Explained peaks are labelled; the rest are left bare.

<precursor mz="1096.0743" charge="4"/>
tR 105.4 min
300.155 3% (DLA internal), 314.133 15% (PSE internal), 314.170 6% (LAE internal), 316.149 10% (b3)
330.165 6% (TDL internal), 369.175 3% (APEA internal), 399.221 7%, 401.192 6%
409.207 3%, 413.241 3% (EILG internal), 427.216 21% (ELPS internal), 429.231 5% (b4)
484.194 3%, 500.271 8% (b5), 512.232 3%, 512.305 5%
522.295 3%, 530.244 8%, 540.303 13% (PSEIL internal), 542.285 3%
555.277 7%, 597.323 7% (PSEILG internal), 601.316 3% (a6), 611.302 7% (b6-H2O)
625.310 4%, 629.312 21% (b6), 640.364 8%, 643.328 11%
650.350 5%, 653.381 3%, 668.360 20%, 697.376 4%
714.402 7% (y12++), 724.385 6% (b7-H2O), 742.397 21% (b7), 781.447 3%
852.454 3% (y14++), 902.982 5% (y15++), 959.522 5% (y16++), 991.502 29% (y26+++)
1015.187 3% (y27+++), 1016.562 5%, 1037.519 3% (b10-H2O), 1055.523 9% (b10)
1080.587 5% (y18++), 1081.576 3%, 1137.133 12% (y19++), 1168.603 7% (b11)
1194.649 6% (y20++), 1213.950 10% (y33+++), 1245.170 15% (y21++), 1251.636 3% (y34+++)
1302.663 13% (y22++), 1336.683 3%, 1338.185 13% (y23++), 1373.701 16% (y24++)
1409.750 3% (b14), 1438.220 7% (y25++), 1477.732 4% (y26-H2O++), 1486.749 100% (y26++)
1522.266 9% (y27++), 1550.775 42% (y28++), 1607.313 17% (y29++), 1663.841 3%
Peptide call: VTDLAELPSEILGAPEAADTDLEILTFETKNPTELAERLR
Assignment confidence: 0.99
Modifications: none
Chemical formula: C192H314N48O68
Theoretical neutral mass: 4380.2588 Da
Precursor error: +2.1 ppm
Bonds covered: 22 of 39
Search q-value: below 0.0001
Protein match: HECT domain E3 ubiquitin protein ligase 4 (Hectd4, E9Q2E4)
Neutral mass: 4380.268 Da
Residues the ladder does not order: V1-D3, P8-E10, E23-I24, F27-E28, T29-R40

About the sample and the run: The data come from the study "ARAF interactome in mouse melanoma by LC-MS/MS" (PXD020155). This sample is of Mus musculus origin. The peptides result from digestion with trypsin. Acquisition details: instrument Q Exactive HF-X, fragmentation HCD.